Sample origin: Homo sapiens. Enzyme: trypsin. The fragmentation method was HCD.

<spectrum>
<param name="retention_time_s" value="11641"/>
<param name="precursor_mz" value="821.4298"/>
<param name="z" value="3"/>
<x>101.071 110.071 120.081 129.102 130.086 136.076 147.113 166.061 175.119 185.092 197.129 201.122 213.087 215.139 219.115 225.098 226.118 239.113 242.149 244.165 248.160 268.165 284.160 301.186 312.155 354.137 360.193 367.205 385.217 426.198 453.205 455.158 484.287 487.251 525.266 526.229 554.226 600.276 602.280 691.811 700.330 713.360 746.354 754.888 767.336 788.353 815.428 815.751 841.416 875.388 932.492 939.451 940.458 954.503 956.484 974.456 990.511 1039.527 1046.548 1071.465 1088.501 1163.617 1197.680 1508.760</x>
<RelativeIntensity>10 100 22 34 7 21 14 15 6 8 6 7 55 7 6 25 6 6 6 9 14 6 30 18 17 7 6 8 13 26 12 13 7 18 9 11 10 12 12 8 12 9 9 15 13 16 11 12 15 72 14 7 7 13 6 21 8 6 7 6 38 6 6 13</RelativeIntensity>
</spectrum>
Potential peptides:
  HSEVFLQLPVEHNFAMVVHTK (confident)
PTMs: none; Chemical formula: C113H172N30O30S; Calculated monoisotopic mass: 2461.2576 Da; Precursor mass error: +4.0 ppm; Organism: Homo sapiens; Residues the ladder does not order: H1-S2, P9-H12, F14-M16
Ion assignments:
147.113,y1
248.160,y2
385.217,y3
484.287,y4
932.492,y8
1046.548,y9
1508.760,y13
754.888,y13^2+
225.098,b2
354.137,b3
453.205,b4
600.276,b5
713.360,b6
841.416,b7
954.503,b8
940.458,b16^2+
1039.527,b18^2+
129.102,y1-H2O
130.086,y1-NH3
367.205,y3-H2O
815.428,precursor-H2O^3+
815.751,precursor-NH3^3+
101.071,imm Q
110.071,imm H
120.081,imm F